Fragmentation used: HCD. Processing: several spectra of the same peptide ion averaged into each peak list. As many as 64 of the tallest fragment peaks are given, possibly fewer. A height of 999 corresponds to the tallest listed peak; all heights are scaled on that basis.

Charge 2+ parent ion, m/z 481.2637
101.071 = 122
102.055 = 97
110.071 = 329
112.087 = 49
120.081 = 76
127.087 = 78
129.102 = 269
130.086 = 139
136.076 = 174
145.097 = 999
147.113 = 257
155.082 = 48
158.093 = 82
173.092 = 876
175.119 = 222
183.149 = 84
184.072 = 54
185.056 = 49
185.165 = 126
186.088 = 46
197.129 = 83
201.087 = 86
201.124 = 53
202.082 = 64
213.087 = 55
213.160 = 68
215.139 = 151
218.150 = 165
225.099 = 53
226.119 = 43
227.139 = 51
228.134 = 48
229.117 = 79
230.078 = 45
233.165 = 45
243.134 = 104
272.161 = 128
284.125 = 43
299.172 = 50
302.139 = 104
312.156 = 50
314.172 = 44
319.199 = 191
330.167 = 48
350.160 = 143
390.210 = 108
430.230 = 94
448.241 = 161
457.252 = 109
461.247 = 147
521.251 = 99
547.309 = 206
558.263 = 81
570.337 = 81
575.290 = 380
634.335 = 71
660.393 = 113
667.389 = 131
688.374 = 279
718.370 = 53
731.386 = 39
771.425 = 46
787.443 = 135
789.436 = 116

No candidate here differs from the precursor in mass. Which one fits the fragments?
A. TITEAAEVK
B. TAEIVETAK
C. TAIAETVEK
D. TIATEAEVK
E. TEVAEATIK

Pick B, TAEIVETAK.

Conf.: high, 99%
Identified fragments:
102.06 → imm. E
129.10 → y1-H2O
130.09 → y1-NH3
145.10 → a2
147.11 → y1
155.08 → b2-H2O
173.09 → b2
185.17 → int IV-CO
201.09 → int AE
201.12 → y2-NH3
213.16 → int IV
215.14 → int EI-CO
218.15 → y2
229.12 → int VE
243.13 → int EI
284.13 → b3-H2O
302.14 → b3
312.16 → int VET-H2O
314.17 → int AEI
319.20 → y3
330.17 → int VET
430.23 → y4-H2O
448.24 → y4
547.31 → y5
660.39 → y6
771.43 → y7-H2O
789.44 → y7